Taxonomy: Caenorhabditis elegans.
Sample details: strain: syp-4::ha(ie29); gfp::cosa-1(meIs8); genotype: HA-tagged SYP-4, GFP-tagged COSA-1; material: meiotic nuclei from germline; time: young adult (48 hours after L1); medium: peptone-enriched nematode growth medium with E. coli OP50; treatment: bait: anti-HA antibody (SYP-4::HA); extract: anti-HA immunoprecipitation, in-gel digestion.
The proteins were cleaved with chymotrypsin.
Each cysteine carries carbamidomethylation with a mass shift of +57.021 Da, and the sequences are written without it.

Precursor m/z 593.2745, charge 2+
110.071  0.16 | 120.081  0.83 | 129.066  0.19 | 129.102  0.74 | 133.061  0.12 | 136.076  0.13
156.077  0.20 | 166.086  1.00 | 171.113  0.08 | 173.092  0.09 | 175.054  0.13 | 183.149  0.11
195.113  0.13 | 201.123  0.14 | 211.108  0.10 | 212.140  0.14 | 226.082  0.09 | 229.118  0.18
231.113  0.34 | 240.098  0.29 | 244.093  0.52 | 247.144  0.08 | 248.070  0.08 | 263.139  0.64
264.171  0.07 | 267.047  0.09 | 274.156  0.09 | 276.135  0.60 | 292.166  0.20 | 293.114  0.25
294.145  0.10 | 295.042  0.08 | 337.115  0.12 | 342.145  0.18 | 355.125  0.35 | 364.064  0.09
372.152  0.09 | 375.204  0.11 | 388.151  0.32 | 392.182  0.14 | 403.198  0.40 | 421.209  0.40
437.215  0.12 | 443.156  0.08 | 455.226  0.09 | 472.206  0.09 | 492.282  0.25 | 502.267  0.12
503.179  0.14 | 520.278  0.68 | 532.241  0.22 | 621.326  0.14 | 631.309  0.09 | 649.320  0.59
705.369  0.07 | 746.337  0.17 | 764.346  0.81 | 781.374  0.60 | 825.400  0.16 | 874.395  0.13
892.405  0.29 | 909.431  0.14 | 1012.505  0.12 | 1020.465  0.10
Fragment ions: 166.086: y1, 294.145: y2, 292.166: b2, 421.209: b3, 520.278: b4, 649.320: b5, 764.346: b6, 892.405: b7, 1020.465: b8, 276.135: y2-H2O, 274.156: b2-H2O, 403.198: b3-H2O, 502.267: b4-H2O, 631.309: b5-H2O, 746.337: b6-H2O, 874.395: b7-H2O, 264.171: a2, 492.282: a4, 621.326: a5, 201.123: internal EV-CO, 211.108: internal EV-H2O, 229.118: internal EV, 244.093: internal DQ, 293.114: internal YE, 372.152: internal DQQ, 392.182: internal YEV, 472.206: internal VEDQ, 120.081: imm(F), 136.076: imm(Y)
Sequences that fit:
#1 KYEVEDQQF [0.99]
Modifications: none
Molecular formula: C53H76N12O19
Precursor error: -0.4 ppm
Share of listed intensity explained: 57%
Protein match: glucuronosyltransferase (ugt-1, Q17403)
Location: 336-344
Neutral mass: 1184.534 Da